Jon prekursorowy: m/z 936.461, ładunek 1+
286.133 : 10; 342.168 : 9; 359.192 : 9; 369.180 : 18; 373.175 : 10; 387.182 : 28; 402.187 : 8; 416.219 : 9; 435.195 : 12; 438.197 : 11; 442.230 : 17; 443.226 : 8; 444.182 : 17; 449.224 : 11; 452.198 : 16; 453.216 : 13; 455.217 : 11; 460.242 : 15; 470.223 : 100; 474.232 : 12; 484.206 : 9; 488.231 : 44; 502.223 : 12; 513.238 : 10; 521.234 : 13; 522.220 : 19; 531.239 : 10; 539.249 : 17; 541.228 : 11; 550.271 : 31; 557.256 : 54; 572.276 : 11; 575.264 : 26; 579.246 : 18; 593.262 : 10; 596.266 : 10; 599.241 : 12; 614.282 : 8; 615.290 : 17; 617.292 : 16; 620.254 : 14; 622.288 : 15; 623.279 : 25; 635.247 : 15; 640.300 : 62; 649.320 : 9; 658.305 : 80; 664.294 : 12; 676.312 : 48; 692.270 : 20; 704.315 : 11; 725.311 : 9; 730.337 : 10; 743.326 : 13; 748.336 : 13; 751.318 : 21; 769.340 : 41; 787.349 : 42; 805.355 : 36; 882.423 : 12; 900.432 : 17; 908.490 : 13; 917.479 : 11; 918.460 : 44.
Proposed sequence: GLDTTSTEL
Conf.: 0.99
Chemical formula: C38H65N9O18; Calculated monoisotopic mass: 935.4448 Da; Explained intensity: 44%; Bonds covered: 6 of 8; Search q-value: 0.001; Organism: Homo sapiens
Ions assigned:
449.224 y(4)
550.271 y(5) +T
286.133 b(3) +GLD
387.182 b(4) +T
488.231 b(5) +T
575.264 b(6) +S
676.312 b(7) +T
805.355 b(8) +E
748.336 y(7)-18
369.180 b(4)-18
470.223 b(5)-18
557.256 b(6)-18
658.305 b(7)-18
787.349 b(8)-18
359.192 a(4)
460.242 a(5)

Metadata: Taxonomy: Homo sapiens. Sample details: material: pancreatic islets; clinical group: non-diabetic donor; treatment: none (untreated); extract: HLA class I-bound peptides (W6/32 immunoprecipitation). Keep in mind that nobody digested this sample with a protease before measuring it. Acquisition was done on timsTOF SCP.